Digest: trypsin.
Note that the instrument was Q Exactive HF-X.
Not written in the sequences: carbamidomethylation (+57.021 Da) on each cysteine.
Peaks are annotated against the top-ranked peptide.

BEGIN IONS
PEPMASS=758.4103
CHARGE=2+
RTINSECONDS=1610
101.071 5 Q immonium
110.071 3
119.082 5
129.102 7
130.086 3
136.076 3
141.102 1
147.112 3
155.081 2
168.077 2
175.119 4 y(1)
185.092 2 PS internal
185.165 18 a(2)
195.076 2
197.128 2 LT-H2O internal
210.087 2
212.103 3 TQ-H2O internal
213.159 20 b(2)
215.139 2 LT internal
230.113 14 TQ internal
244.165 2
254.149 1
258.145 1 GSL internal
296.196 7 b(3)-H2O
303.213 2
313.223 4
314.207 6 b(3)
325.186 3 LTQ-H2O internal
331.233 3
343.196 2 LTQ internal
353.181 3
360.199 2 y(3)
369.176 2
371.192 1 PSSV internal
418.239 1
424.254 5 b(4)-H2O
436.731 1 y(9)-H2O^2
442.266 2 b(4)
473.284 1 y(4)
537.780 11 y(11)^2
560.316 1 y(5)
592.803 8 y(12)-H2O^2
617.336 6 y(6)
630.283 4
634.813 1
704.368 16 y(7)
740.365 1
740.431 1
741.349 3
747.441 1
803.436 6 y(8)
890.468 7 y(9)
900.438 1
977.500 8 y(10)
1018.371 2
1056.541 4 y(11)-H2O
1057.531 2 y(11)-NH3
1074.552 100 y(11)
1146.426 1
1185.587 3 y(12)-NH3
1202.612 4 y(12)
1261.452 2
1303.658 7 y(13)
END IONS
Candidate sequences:
1. VLTQPSSVSGSLGQR | very high, 99%
Intensity explained: 80% | Cleavages seen: 12 of 14 | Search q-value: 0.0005 | Observed mass: 1514.806 Da | Residues whose order the peaks leave open: V1-L2, G13-Q14